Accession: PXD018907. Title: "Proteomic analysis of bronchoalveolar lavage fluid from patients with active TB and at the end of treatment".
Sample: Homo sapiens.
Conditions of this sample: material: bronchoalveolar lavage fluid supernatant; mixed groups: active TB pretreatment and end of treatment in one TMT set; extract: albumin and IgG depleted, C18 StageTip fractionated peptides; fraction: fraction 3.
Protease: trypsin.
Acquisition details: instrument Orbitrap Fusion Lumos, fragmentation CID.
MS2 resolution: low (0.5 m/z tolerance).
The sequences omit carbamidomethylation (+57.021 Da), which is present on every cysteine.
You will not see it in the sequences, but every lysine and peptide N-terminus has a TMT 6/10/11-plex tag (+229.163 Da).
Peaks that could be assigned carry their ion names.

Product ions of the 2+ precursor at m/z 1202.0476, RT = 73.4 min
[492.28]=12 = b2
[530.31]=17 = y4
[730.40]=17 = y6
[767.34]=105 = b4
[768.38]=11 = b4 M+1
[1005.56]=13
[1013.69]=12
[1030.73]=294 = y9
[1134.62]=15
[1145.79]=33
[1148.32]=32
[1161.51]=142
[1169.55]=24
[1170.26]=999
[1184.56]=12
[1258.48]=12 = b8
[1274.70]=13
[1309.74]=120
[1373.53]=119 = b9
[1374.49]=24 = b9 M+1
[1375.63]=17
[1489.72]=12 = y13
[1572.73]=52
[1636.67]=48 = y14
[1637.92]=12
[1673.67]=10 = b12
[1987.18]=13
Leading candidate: VYCDM(+15.99)NTEN(+0.98)GGWTVIQNR
Confidence in the match: firm
Chemical formula: C98[13C]4H156N27[15N]O35S2
From protein: Fibrinogen beta chain (FGB, P02675)
Measured neutral mass: 2402.081 Da